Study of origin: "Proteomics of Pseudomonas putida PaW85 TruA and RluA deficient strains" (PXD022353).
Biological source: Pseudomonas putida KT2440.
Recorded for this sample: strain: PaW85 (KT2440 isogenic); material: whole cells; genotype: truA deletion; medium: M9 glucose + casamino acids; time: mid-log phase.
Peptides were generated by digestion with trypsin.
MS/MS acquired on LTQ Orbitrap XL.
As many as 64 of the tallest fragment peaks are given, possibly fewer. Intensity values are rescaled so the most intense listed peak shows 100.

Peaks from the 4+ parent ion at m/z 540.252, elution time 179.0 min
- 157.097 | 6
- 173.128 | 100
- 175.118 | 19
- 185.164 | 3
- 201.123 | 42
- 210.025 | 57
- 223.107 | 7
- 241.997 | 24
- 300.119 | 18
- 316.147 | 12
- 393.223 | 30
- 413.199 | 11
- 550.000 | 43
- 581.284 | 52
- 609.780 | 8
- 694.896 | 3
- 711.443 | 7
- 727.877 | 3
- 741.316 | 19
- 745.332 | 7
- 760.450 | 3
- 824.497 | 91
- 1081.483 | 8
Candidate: SIASYFAAEHGPSVC[Carbamidomethyl]GMAFR
Posterior probability: 90%
Modified residues: carbamidomethylation on C15
Calculated monoisotopic mass: 2156.9772 Da
Share of listed intensity explained: 50%
Bond coverage: 8 of 19
Protein: 4-hydroxyphenylpyruvate dioxygenase (hpd, Q88HC7)
Protein positions: 65-84
Order taken from the database: S1-I2, A3-F6, A7-E9, G11-V14, G16-M17, A18-F19
Assigned peaks: 173.128: a2, 175.118: y1, 201.123: b2, 393.223: y3, 581.284: y5, 609.780: y11^2, 741.316: y6, 745.332: y14^2, 1081.483: y10